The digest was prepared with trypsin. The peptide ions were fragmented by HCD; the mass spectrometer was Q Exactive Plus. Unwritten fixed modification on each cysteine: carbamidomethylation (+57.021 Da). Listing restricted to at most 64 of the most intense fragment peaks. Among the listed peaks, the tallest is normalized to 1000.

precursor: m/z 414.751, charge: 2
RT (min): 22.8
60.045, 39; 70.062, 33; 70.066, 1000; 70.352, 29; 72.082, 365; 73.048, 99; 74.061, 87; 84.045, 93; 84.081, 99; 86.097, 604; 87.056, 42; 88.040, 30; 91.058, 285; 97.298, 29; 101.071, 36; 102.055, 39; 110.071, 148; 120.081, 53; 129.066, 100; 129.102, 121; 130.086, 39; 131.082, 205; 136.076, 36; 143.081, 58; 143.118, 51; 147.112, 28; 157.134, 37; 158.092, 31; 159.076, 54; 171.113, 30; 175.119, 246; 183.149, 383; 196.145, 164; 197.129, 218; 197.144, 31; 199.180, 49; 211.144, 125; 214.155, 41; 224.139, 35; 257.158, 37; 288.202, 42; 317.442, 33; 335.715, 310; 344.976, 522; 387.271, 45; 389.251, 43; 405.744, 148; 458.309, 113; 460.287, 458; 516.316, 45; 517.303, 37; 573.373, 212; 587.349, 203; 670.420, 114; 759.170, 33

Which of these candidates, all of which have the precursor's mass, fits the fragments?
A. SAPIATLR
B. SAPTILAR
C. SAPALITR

Best fit: A

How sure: 99%
Annotation: 60.045: a1, 70.066: Imm-P, 74.061: Imm-T, 86.097: Imm-L/I, 131.082: a2, 158.092: y1-NH3, 159.076: b2, 175.119: y1, 183.149: int. PI-CO, 211.144: int. PI, 288.202: y2, 335.715: y6 2+, 389.251: y3, 405.744: precursor-H2O 2+, 460.287: y4, 573.373: y5, 670.420: y6